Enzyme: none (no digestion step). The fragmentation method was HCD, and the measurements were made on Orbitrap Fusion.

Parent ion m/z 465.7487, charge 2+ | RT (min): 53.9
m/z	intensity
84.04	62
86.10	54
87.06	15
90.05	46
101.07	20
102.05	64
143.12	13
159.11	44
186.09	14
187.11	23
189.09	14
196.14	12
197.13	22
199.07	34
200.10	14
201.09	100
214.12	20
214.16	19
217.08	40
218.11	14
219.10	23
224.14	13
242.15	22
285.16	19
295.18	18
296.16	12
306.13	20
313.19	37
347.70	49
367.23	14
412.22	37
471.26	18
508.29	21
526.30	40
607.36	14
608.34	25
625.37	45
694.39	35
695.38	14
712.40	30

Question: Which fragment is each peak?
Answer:
| m/z | ion |
|---|---|
| 90.05 | y1 |
| 219.10 | y2 |
| 306.13 | y3 |
| 242.15 | b2 |
| 313.19 | b3 |
| 526.30 | b5 |
| 625.37 | b6 |
| 712.40 | b7 |
| 201.09 | y2-H2O |
| 224.14 | b2-H2O |
| 295.18 | b3-H2O |
| 296.16 | b3-NH3 |
| 508.29 | b5-H2O |
| 607.36 | b6-H2O |
| 608.34 | b6-NH3 |
| 694.39 | b7-H2O |
| 101.07 | a1 |
| 214.16 | a2 |
| 159.11 | int(VS-CO) |
| 187.11 | int(VS) |
| 189.09 | int(SE-CO) |
| 199.07 | int(SE-H2O) |
| 214.12 | int(VN) |
| 217.08 | int(SE) |
| 285.16 | int(AVN) |
| 84.04 | Imm-E-H2O |
| 86.10 | Imm-L/I |
| 87.06 | Imm-N |
| 102.05 | Imm-E |

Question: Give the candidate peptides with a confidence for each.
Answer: QLAVNVSEA
Assignment confidence: 0.99